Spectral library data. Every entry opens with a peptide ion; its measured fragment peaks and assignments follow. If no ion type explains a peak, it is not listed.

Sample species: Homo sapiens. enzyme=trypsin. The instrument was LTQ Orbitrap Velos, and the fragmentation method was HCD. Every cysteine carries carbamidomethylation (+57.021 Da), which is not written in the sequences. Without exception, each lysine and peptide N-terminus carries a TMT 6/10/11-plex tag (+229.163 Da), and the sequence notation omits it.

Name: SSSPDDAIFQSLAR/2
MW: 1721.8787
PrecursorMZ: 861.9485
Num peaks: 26
112.087 124 imm. R-NH3
120.081 480 imm. F
158.092 179 y1-NH3
175.119 678 y1
229.130 148 y2-NH3
230.170 985 tag ion
246.156 160 y2
276.134 139 internal FQ
289.207 227 a1
317.202 301 b1
328.114 371 internal PDD
376.239 190 a2
399.151 340 internal PDDA
404.234 177 b2
446.273 175 y4
463.271 260 a3
491.266 464 b3
703.346 169 b5
721.401 190 y6
818.372 996 b6
889.410 822 b7
905.519 999 y8
974.499 101 a8
1002.493 415 b8
1020.547 412 y9
1232.622 278 y11
Conf.: confident

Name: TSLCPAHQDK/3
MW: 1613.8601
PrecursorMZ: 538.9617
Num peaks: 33
110.071 999 imm. H
133.043 387 imm. C(cam)
141.102 38 internal PA-CO
169.097 18 internal PA
181.108 25 internal AH-CO
209.103 36 internal AH
230.170 397 tag ion
266.124 61 internal HQ
303.222 32 a1
306.155 21 internal PAH
329.127 34 internal CPA
331.217 106 b1
376.275 409 y1
378.713 95 y4^2
381.151 26 internal HQD
390.254 65 a2
400.239 60 b2-H2O
418.249 470 b2
474.276 18 y2-NH3
491.302 315 y2
503.338 213 a3
513.323 51 b3-H2O
531.333 613 b3
602.334 119 y3-NH3
619.360 413 y3
663.369 297 a4
691.364 625 b4
756.419 122 y4
788.416 41 b5
827.455 40 y5
831.458 154 a6
859.453 136 b6
924.509 32 y6
Conf.: confident